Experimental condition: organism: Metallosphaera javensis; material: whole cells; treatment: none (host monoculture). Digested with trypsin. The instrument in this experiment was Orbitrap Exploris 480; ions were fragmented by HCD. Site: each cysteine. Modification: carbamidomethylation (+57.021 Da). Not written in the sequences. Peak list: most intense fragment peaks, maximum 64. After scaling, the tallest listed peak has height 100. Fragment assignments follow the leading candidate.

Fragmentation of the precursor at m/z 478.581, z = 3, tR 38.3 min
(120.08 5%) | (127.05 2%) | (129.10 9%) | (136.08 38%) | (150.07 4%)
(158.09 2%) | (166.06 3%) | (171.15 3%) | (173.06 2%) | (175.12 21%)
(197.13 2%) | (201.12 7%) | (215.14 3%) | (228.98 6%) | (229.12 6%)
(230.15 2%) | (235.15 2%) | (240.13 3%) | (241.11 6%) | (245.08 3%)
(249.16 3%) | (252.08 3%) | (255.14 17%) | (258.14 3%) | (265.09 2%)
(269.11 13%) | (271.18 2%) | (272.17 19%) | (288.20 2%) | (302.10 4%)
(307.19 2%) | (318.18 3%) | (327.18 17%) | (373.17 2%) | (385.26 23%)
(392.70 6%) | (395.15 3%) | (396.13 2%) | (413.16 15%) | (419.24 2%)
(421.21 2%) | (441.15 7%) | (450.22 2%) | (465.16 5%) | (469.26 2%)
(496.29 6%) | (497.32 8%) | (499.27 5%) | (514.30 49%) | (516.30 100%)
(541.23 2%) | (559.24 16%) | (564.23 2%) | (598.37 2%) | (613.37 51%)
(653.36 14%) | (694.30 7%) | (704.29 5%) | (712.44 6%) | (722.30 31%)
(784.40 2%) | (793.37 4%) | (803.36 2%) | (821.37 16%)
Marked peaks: 136.08 imm Y; 158.09 y1-NH3; 173.06 N(deam)G internal; 175.12 y1; 230.15 a2; 240.13 b2-H2O; 245.08 EN(deam) internal; 255.14 y2-NH3; 258.14 b2; 272.17 y2; 302.10 EN(deam)G internal; 307.19 y5++; 373.17 b3; 385.26 y3; 465.16 N(deam)GEY internal; 496.29 y4-H2O; 514.30 y4; 541.23 b5-H2O; 559.24 b5; 613.37 y5; 694.30 a6; 704.29 b6-H2O; 712.44 y6; 722.30 b6; 793.37 a7; 803.36 b7-H2O; 821.37 b7
Sequences that fit:
  KEN(deam)GEYVVEIPR (firm)
Mods: deamidation on N3
Formula: C63H100N16O22
Theoretical neutral mass: 1432.7198 Da
Bonds covered: 9 of 11
Observed mass: 1432.721 Da
Order not fixed by the main ion series: K1-E2, G4-E5